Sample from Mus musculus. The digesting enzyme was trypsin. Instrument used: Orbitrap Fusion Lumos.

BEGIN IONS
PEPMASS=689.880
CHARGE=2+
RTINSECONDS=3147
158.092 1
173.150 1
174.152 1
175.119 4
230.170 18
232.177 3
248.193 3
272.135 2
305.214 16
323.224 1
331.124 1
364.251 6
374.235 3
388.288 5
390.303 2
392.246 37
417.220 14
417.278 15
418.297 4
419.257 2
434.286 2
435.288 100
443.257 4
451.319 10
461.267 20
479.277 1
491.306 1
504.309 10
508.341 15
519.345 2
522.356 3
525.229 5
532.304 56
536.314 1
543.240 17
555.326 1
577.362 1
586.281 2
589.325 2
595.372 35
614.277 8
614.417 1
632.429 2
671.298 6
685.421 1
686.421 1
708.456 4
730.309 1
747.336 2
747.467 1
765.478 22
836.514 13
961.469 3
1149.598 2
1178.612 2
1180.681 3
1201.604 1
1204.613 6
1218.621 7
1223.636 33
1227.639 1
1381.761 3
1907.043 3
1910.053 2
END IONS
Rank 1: [TMTpro]-SC[Trioxidation]AGISGK[TMTpro]
Confidence: 90%
Calculated mass: 1377.7419 Da | Matched intensity: 36% | Backbone bonds with an ion: 7 of 7 | Measured neutral mass: 1377.745 Da
Marked peaks:
392.25 b1
595.37 y3
765.48 y5
543.24 b2
305.21 tag ion
508.34 y2
836.51 y6
451.32 y1
614.28 b3
364.25 a1
671.30 b4
525.23 b2-H2O
708.46 y4
374.24 y5-H2O^2
586.28 a3
577.36 y3-H2O
747.47 y5-H2O